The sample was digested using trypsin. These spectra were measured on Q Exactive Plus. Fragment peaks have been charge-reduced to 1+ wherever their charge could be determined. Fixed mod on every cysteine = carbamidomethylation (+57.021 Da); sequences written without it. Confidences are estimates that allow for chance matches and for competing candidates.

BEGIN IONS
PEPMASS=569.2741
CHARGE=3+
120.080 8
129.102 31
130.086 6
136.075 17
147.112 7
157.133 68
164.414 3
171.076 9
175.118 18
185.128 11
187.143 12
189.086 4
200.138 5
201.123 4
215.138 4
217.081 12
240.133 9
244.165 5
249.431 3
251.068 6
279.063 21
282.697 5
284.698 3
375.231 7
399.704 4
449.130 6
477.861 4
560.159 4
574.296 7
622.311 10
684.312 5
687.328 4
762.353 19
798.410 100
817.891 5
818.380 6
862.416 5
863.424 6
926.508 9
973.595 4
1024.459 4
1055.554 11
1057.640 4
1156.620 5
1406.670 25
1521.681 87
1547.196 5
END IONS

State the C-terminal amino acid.
Arginine, R.

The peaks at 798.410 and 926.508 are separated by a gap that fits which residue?
Taking the difference yields 128.098, in agreement with lysine (K), residue mass 128.095.

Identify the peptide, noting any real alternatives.
ALDM[Dioxidation]STEKPYYVTR, 90%

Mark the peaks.
Y immonium	136.075
a2	157.133
internal ST-H2O	171.076
y1	175.118
b2	185.128
internal ST	189.086
internal VT	201.123
internal M[Dioxidation]S	251.068
internal DM[Dioxidation]	279.063
y3	375.231
y6++	399.704
y10++	622.311
y6	798.410
y13++	817.891
y7	926.508
y8	1055.554
y9	1156.620
y11	1406.670
y12	1521.681

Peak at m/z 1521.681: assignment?
m/z 1521.681 is identified as y12, representing the last 12 residues (DMSTEKPYYVTR), charge 1+.

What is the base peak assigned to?
Ion y6 is the peak at m/z 798.410: the last 6 residues (PYYVTR), charge 1+.

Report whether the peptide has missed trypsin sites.
No.

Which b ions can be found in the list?
b2.